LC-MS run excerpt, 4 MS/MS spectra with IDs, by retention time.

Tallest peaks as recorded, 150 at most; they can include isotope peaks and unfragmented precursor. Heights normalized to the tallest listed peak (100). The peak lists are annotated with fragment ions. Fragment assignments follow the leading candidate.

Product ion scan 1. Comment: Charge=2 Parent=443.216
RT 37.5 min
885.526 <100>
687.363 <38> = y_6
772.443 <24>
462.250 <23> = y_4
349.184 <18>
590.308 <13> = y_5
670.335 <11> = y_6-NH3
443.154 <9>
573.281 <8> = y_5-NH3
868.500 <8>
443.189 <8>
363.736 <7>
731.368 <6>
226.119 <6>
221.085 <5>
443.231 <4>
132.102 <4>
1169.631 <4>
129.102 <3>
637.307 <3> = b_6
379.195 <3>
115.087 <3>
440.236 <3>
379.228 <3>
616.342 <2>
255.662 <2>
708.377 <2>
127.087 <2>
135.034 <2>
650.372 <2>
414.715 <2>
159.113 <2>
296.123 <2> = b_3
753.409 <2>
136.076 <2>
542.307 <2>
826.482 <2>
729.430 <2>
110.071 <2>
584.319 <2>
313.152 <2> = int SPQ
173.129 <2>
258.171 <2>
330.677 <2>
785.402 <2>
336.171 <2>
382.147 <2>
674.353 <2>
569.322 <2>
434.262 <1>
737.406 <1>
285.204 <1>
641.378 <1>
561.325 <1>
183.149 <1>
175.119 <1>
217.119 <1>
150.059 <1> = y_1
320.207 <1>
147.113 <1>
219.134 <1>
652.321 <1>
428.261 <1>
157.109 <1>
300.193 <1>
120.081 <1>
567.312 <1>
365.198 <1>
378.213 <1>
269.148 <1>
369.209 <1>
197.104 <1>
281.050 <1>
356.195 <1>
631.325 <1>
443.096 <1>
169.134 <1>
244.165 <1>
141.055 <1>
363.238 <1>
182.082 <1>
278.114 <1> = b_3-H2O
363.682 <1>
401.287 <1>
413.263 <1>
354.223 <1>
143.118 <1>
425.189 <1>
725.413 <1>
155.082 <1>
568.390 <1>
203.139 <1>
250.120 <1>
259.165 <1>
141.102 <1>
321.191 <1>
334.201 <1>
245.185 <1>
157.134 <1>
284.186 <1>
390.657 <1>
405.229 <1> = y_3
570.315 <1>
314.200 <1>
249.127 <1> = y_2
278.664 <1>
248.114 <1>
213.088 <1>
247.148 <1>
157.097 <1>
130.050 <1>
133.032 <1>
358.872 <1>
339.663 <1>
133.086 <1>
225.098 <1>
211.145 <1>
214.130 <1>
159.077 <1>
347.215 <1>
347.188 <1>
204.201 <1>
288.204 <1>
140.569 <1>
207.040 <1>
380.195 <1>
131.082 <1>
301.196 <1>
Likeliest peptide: [Gln->pyro-Glu]-QSPQGRVM, probability 0.99
Matched intensity: 24%; Bonds covered: 6 of 7; From protein: Poly(rC)-binding protein 1 (PCBP1, Q15365); Species: Homo sapiens; Observed mass: 884.417 Da; Stretches of unproven order: Q1-S2

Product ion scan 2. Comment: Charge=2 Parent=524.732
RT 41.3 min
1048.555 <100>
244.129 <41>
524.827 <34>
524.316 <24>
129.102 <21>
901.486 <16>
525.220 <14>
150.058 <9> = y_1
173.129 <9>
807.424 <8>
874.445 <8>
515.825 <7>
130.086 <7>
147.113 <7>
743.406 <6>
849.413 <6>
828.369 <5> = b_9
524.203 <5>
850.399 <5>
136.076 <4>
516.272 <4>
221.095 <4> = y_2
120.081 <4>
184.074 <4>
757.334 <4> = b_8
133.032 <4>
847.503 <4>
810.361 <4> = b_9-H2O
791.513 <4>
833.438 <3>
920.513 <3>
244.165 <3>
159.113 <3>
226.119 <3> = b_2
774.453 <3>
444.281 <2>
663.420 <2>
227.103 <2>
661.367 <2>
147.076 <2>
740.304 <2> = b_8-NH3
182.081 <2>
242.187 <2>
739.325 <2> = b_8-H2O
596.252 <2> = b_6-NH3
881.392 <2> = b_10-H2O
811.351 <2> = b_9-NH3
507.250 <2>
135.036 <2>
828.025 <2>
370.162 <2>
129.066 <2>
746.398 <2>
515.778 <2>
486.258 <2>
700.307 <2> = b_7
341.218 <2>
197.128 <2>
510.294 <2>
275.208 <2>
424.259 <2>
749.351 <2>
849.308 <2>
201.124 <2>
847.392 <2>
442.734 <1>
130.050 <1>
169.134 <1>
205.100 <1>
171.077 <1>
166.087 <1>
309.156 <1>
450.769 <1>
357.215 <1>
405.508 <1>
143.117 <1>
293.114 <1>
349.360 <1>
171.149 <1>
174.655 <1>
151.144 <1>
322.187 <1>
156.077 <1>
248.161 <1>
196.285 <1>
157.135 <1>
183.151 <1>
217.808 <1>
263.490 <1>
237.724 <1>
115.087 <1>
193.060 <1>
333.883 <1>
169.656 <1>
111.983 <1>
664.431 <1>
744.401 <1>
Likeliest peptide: QPMNAASGAAM, probability 0.90
Matched intensity: 9%; Bonds covered: 5 of 10; From protein: Amino acid transporter heavy chain SLC3A2 (SLC3A2, P08195); Species: Homo sapiens; Observed mass: 1047.449 Da; Stretches of unproven order: Q1-P2, M3-S7

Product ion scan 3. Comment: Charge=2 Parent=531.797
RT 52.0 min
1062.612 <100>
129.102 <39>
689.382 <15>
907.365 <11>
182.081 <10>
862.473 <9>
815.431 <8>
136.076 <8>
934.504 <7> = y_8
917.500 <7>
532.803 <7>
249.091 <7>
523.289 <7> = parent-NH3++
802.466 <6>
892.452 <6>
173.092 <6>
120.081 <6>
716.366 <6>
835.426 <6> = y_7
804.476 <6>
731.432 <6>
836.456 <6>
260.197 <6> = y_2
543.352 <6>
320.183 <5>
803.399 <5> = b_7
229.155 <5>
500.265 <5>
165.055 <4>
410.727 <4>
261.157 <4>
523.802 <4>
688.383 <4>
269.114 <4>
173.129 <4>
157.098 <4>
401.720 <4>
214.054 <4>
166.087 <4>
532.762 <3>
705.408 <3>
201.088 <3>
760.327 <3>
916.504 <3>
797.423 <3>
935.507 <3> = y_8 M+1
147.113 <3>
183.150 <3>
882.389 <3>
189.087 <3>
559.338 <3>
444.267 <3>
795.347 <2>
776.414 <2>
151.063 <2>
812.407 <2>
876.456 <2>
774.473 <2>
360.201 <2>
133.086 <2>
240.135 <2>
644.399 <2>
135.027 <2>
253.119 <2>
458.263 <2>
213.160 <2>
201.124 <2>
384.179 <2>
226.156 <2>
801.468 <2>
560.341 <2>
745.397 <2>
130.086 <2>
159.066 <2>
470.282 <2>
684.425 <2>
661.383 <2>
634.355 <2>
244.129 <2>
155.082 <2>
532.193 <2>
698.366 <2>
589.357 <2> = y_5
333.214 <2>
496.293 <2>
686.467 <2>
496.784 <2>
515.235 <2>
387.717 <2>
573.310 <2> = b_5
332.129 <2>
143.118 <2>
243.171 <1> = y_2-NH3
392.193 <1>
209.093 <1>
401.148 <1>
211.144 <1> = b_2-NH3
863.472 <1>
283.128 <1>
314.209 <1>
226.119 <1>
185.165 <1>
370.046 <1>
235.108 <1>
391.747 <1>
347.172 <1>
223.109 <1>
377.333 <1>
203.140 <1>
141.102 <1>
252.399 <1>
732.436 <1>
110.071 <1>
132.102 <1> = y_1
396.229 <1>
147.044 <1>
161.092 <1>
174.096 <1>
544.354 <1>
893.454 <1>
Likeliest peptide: KVMDVTEKL, probability 0.90
Matched intensity: 8%; Bonds covered: 6 of 8; From protein: Filamin-A-interacting protein 1 (FILIP1, Q7Z7B0); Species: Homo sapiens; Observed mass: 1061.579 Da; Stretches of unproven order: M3-D4, T6-E7

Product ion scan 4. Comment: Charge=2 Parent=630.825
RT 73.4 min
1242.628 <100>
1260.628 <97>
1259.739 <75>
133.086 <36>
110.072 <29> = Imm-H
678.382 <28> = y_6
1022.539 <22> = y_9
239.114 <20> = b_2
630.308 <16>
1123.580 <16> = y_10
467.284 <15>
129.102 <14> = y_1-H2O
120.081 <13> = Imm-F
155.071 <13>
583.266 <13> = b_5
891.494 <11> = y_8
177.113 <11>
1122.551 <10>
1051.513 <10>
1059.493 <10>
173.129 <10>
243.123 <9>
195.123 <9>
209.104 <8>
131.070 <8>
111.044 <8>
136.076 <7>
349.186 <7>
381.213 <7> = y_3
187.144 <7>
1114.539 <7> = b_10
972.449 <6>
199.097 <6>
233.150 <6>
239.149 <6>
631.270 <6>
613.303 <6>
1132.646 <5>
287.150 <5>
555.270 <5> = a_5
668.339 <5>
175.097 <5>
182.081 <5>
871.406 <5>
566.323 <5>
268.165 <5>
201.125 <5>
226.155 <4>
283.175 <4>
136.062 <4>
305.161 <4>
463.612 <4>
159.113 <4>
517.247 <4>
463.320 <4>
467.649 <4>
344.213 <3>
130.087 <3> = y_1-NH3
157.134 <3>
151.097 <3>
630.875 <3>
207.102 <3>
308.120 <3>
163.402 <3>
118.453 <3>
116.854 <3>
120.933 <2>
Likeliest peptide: HTMNVPSLFSK, probability 0.99
Matched intensity: 23%; Bonds covered: 6 of 10; From protein: Biogenesis of lysosome-related organelles complex 1 subunit 4 (BLOC1S4, Q9NUP1); Species: Homo sapiens; Observed mass: 1259.635 Da; Stretches of unproven order: N4-V5, P6-L8, F9-S10

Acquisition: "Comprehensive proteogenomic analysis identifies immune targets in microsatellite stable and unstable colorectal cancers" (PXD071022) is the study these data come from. Organism of origin: Homo sapiens. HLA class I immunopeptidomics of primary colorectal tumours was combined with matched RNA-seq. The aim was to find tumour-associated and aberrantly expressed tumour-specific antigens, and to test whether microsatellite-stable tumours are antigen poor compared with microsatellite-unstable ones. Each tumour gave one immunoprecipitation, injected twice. Recorded for this sample: material: primary tumor tissue (colon); clinical group: colorectal adenocarcinoma; extract: HLA class I peptides (W6/32 immunoprecipitation). Keep in mind that nobody digested this sample with a protease before measuring it. Source instrument: Orbitrap Ascend.